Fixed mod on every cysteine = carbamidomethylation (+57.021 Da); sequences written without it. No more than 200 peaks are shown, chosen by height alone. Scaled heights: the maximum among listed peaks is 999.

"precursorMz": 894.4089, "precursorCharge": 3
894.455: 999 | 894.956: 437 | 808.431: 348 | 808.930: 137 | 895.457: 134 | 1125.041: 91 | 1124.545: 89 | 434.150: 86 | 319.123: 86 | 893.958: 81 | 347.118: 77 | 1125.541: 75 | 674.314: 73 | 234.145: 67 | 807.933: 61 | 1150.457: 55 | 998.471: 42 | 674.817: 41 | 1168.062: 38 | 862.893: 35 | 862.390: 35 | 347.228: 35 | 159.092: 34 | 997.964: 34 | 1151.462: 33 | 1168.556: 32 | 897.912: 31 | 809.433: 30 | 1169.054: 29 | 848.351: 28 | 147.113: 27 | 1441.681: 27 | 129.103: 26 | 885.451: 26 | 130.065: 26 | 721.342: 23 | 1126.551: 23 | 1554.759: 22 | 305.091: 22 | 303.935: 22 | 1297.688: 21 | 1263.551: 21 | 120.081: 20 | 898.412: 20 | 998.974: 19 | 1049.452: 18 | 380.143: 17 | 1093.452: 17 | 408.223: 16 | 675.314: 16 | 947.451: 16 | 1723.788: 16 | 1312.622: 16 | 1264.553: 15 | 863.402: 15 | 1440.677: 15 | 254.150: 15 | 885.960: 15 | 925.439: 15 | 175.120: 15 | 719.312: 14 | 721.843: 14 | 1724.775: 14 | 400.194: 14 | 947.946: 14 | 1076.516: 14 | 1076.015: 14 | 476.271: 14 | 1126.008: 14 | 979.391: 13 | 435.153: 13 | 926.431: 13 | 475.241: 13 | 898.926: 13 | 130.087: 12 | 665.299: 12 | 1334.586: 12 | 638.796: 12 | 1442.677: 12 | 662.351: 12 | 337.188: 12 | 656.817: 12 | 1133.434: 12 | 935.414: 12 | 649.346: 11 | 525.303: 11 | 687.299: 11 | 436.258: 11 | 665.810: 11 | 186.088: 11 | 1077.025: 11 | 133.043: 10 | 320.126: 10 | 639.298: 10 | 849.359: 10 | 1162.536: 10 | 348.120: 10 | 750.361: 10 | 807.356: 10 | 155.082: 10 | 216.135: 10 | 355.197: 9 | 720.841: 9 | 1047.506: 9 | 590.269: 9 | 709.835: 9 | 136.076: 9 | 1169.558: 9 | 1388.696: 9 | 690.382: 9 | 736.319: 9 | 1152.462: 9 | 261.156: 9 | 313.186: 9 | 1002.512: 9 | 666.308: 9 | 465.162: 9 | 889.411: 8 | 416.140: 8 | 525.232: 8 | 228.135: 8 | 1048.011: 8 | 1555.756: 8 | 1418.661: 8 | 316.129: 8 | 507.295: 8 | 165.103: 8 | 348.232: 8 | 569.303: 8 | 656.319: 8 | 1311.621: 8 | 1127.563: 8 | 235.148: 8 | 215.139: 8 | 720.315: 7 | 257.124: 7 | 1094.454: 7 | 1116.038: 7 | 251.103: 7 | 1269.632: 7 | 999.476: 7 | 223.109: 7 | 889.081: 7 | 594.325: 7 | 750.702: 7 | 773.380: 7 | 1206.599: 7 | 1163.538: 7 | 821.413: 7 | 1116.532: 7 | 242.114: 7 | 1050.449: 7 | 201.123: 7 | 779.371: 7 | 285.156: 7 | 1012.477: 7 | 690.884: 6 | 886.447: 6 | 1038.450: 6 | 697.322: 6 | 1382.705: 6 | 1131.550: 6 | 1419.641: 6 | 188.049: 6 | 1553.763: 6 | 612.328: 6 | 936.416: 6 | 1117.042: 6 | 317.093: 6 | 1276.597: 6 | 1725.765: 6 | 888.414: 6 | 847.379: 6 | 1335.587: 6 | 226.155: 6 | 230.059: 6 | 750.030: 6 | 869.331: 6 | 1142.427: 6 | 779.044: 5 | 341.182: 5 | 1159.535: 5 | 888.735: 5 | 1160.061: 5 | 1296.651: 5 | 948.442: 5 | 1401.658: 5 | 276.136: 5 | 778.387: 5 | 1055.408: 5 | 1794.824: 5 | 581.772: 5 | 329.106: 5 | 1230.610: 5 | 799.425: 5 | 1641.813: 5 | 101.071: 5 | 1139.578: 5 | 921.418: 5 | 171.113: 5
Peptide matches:
1. CWSPGVTVAPEMCPIRSTEDFNK (prob. 99%)
Mods: only the fixed ones; Molecular formula: C115H177N31O37S3; Calculated monoisotopic mass: 2680.2084 Da; Mass error: -1.3 ppm; Share of listed intensity explained: 26%; Cleavages seen: 13 of 22; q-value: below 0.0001; Protein's organism: Mus musculus; Precursor neutral mass: 2680.205 Da; Order taken from the database: C1-W2, P10-C13, P14-R16, S17-D20
Peak annotations:
* 120.081 = Imm-F
* 129.103 = y1-H2O
* 130.087 = y1-NH3
* 133.043 = a1
* 147.113 = y1
* 159.092 = Imm-W
* 242.114 = internal SPG
* 254.150 = internal PGV
* 261.156 = y2
* 319.123 = a2
* 320.126 = a2 isotope
* 329.106 = b2-H2O
* 341.182 = internal SPGV
* 347.118 = b2
* 348.120 = b2 isotope
* 355.197 = internal PGVT
* 408.223 = y3
* 416.140 = b3-H2O
* 434.150 = b3
* 435.153 = b3 isotope
* 525.303 = internal PGVTVA
* 687.299 = b6
* 736.319 = y6-NH3
* 750.030 = y20+++
* 750.361 = y20+++ isotope
* 779.044 = y21+++
* 779.371 = y21+++ isotope
* 862.390 = y14++
* 862.893 = y14++ isotope
* 863.402 = y14++ 2nd isotope
* 888.414 = prec-H2O+++
* 888.735 = prec-NH3+++
* 897.912 = y15++
* 898.412 = y15++ isotope
* 921.418 = b16++
* 947.451 = y16++
* 947.946 = y16++ isotope
* 948.442 = y16++ 2nd isotope
* 997.964 = y17++
* 998.471 = y17++ isotope
* 998.974 = y17++ 2nd isotope
* 999.476 = y17++ 3rd isotope
* 1047.506 = y18++
* 1048.011 = y18++ isotope
* 1076.015 = y19++
* 1076.516 = y19++ isotope
* 1077.025 = y19++ 2nd isotope
* 1116.038 = y20-NH3++
* 1116.532 = y20-NH3++ isotope
* 1117.042 = y20-NH3++ 2nd isotope
* 1124.545 = y20++
* 1125.041 = y20++ isotope
* 1125.541 = y20++ 2nd isotope
* 1159.535 = y21-NH3++
* 1168.062 = y21++
* 1168.556 = y21++ isotope
* 1169.054 = y21++ 2nd isotope
* 1169.558 = y21++ 3rd isotope
* 1206.599 = y10
* 1723.788 = y14
* 1794.824 = y15
Probable co-eluting peptide: GDARPAEIDSLWEISK, 2+, precursor 893.95. Ions: y2 234.145, y3 347.228, b4 400.194, y4 476.271, y5 662.351, b7 697.322, b9 925.439, b10 1012.477, b13 1440.677, b14 1553.763

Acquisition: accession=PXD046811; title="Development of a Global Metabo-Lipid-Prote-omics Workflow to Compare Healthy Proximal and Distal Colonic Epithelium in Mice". The sample under study is from Mus musculus. Sample conditions: genotype: wild type; health: healthy. The peptides come from proteins digested with trypsin. Acquired on Q Exactive HF-X with HCD.